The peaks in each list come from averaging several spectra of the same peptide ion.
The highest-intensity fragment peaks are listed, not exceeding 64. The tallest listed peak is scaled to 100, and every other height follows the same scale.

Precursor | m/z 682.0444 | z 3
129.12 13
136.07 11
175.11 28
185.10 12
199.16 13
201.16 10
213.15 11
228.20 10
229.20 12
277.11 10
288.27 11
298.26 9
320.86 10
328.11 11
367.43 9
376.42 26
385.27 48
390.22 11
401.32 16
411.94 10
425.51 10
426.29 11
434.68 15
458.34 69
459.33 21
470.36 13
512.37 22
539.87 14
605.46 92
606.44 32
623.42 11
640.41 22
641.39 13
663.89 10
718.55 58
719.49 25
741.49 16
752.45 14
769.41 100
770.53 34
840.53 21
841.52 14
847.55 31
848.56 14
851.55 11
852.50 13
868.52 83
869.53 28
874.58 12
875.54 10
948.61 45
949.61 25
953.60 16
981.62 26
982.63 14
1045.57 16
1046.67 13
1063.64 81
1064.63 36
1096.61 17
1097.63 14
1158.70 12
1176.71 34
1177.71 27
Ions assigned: 175.11 is y1 +R | 288.27 is y2 +L | 401.32 is y3 +L | 201.16 is y3^2 | 458.34 is y4 +G | 605.46 is y5 +F | 718.55 is y6 +L | 847.55 is y7 +E | 948.61 is y8 +T | 1063.64 is y9 +D | 1176.71 is y10 +I | 512.37 is b4 | 640.41 is b5 +Q | 320.86 is b5^2 | 769.41 is b6 +E | 385.27 is b6^2 | 868.52 is b7 +V | 981.62 is b8 +I | 1096.61 is b9 +D | 663.89 is b11^2 +TE | 1158.70 is y10-H2O | 623.42 is b5-NH3 | 752.45 is b6-NH3 | 539.87 is b9-H2O^2 | 741.49 is a6 | 840.53 is a7 | 459.33 is y4 isotope | 606.44 is y5 isotope | 719.49 is y6 isotope | 770.53 is b6 isotope | 848.56 is y7 isotope | 869.53 is b7 isotope | 949.61 is y8 isotope | 982.63 is b8 isotope | 1064.63 is y9 isotope | 1097.63 is b9 isotope | 1177.71 is y10 isotope
Putative peptide: QRVQQEVIDTELFGLLR
P(correct): 99%
Could also be: none found
Modifications: none | Explained intensity: 78% | Backbone bonds with an ion: 13 of 16

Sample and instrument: The sample analysed here came from Zea mays. Fragmentation technique: HCD. Low-resolution MS/MS; allow 0.5 m/z on fragment masses.